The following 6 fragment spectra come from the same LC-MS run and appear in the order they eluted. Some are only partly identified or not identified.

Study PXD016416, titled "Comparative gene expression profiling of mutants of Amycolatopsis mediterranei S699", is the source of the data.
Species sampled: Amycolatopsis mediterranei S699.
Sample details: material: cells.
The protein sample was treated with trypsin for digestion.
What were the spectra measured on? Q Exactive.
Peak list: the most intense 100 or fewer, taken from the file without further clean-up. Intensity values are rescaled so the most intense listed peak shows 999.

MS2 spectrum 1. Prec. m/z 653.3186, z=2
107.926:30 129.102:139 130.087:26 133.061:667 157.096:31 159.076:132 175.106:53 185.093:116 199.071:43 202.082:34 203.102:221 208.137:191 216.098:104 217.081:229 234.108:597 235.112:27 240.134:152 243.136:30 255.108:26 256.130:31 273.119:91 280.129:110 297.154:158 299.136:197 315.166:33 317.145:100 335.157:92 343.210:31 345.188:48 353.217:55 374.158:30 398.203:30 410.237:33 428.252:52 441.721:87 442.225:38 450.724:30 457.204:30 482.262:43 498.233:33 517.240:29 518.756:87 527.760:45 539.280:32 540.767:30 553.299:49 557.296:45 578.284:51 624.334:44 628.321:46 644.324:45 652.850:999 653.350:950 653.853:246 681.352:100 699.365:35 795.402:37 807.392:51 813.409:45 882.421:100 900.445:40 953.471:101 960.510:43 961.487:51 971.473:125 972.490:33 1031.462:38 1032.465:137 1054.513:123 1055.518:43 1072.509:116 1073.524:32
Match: E[+57.0215]KLEAAGGSATTN, probability 0.60; else EK[+57.0215]LEAAGGSATTN, probability 0.10
What each peak is, taking the likeliest candidate: y1 133.06 | a1 159.08 | internal-TT-CO 175.11 | internal-TT-H2O 185.09 | internal-GGS 202.08 | internal-TT 203.10 | y2-H2O 216.10 | y2-NH3 217.08 | y2 234.11 | y2 13C 235.11 | internal-LE 243.14 | internal-AGGS 273.12 | b2-H2O 297.15 | b2 315.17 | y3-H2O 317.15 | y3 335.16 | b8-H2O++ 398.20 | b3-H2O 410.24 | b3 428.25 | b9-H2O++ 441.72 | b9-H2O++ 13C 442.23 | b9++ 450.72 | b11-H2O++ 527.76 | b4-H2O 539.28 | b4 557.30 | b12-H2O++ 578.28 | b5 628.32 | precursor-H2O++ 644.32 | b6-H2O 681.35 | b6 699.37 | b8-H2O 795.40 | b8 813.41 | b9-H2O 882.42 | b9 900.45 | b10-H2O 953.47 | b10 971.47 | b11-H2O 1054.51 | b11-H2O 13C 1055.52 | b11 1072.51

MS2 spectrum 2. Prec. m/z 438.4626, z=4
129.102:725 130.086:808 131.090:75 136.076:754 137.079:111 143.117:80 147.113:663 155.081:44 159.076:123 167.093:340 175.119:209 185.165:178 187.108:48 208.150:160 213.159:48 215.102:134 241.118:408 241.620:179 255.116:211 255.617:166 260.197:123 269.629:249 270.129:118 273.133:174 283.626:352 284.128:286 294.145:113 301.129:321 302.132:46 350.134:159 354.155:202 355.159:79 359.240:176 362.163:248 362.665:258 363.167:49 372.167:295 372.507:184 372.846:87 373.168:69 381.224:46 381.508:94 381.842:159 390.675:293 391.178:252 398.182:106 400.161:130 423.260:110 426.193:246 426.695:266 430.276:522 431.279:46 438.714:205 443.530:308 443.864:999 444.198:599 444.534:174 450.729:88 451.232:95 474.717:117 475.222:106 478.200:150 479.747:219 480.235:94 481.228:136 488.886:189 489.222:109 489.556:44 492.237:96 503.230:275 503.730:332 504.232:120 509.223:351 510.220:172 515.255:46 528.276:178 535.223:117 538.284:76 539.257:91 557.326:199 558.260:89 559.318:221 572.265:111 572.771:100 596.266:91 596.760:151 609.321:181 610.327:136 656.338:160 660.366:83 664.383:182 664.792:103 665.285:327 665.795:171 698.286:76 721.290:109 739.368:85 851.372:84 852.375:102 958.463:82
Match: HYAHVD[+57.0215]APGHADYIK, probability 0.70
What each peak is: y1-H2O 129.10 | y1-NH3 130.09 | y1-NH3 13C 131.09 | Imm-Y 136.08 | Imm-Y 13C 137.08 | y1 147.11 | b4++ 255.12 | y2 260.20 | a2 273.13 | b2 301.13 | b2 13C 302.13 | internal-ADY 350.13 | b3-H2O 354.16 | b3-H2O 13C 355.16 | b3 372.17 | b3 13C 373.17 | b10+++ 381.51 | b6++ 390.68 | b6++ 13C 391.18 | y3 423.26 | b7++ 426.19 | b7++ 13C 426.70 | b12+++ 443.53 | y8++ 450.73 | y8++ 13C 451.23 | b8++ 474.72 | b8++ 13C 475.22 | a4 481.23 | b9++ 503.23 | b9++ 13C 503.73 | b9++ 13C2 504.23 | b4 509.22 | y4 538.28 | y5 609.32 | y5 13C 610.33 | b12++ 664.79 | b7 851.37

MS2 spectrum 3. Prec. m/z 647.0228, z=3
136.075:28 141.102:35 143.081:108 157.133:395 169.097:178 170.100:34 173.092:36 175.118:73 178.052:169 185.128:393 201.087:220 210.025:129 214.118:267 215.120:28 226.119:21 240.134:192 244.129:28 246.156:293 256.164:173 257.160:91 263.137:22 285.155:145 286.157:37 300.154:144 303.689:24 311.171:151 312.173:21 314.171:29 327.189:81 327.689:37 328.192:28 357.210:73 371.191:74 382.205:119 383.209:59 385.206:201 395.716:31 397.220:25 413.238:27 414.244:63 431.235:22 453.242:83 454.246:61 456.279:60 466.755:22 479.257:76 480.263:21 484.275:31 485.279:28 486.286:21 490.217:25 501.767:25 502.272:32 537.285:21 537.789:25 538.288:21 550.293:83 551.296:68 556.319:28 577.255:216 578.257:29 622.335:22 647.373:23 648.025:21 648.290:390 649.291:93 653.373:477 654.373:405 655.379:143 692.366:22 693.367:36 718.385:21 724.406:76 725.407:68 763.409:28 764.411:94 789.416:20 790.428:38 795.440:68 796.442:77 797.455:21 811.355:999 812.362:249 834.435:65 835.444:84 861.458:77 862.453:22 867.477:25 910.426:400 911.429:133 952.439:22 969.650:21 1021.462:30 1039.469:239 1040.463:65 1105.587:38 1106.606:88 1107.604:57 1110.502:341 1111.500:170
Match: AAAAPAPAAAAPAAAAAPAAPAAR, probability 0.99
PTMs: none
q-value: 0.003
Order not shown by the fragments: P12-A15, P21-A22
What each peak is: b2 143.08 | y1 175.12 | b3 214.12 | b3 13C 215.12 | internal-AAP 240.13 | y2 246.16 | a4 257.16 | b4 285.16 | b4 13C 286.16 | internal-AAAP 311.17 | internal-AAAP 13C 312.17 | y7++ 327.19 | y7++ 13C 327.69 | y7++ 13C2 328.19 | b5 382.21 | b5 13C 383.21 | y4-NH3 397.22 | y4 414.24 | b6 453.24 | internal-PAPAAA 479.26 | internal-PAPAAA 13C 480.26 | b7 550.29 | y6 556.32 | y7 653.37 | y7 13C 654.37 | y7 13C2 655.38 | b9 692.37 | y8 724.41 | y8 13C 725.41 | b10 763.41 | y9 795.44 | b11 834.44 | y13 1105.59

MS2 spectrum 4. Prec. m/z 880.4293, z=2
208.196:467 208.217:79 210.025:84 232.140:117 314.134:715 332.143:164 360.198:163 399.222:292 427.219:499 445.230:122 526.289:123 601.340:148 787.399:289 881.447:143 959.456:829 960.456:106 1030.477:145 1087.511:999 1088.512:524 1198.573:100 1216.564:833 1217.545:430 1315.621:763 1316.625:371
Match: ETTIVEGAGDADQIQGR, probability 0.99
PTMs: none
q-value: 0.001
Order not shown by the fragments: E1-T3, G9-D10, A11-D12, Q13-I14, G16-R17
What each peak is: y2 232.14 | b3-H2O 314.13 | b3 332.14 | y3 360.20 | internal-IVEG 399.22 | b4-H2O 427.22 | b4 445.23 | b5-H2O 526.29 | y5 601.34 | y7 787.40 | y9 959.46 | y9 13C 960.46 | y10 1030.48 | y11 1087.51 | y11 13C 1088.51 | y12 1216.56 | y13 1315.62 | y13 13C 1316.63

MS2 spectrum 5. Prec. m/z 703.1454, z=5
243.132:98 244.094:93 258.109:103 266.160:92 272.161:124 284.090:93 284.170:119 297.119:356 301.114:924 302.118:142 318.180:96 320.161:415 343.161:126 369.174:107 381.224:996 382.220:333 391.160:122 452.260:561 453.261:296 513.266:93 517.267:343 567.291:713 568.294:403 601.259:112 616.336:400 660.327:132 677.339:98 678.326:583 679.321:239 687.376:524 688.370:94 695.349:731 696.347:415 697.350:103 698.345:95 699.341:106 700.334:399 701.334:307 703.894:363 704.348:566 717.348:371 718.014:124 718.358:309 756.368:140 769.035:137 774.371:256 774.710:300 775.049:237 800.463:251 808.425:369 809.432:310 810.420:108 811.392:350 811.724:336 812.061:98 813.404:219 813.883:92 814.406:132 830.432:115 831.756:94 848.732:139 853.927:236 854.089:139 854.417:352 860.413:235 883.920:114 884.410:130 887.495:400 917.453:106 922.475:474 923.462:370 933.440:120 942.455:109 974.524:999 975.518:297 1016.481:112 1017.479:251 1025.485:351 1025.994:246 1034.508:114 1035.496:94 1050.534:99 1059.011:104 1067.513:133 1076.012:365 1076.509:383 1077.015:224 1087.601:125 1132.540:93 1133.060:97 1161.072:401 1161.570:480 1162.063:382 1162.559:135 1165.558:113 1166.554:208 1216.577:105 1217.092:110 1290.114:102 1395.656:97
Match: none found

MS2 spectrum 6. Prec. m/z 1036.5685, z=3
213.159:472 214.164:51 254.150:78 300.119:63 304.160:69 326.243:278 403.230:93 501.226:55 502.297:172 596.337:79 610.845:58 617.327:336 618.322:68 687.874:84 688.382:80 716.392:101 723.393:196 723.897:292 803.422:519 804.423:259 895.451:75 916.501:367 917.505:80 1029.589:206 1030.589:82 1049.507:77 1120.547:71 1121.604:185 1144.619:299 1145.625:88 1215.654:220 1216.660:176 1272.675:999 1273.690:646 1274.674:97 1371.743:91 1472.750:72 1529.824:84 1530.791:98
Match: VLLPDSPGTLGAVATALGTVGADILSVDVVER via the M+2 peak, probability 0.90
PTMs: none
Order not shown by the fragments: V1-L2, P4-A12, V13-L17, G18-T19, E31-R32
What each peak is: b2 213.16 | b2 13C 214.16 | internal-PDS 300.12 | y2 304.16 | b3 326.24 | y3 403.23 | y4 502.30 | y5 617.33 | y6 716.39 | y7 803.42 | y7 13C 804.42 | y8 916.50 | y8 13C 917.51 | y9 1029.59 | y9 13C 1030.59 | b12 1121.60 | y10 1144.62 | y10 13C 1145.63 | y11 1215.65 | y11 13C 1216.66 | y12 1272.68 | y12 13C 1273.69 | y13 1371.74 | y15 1529.82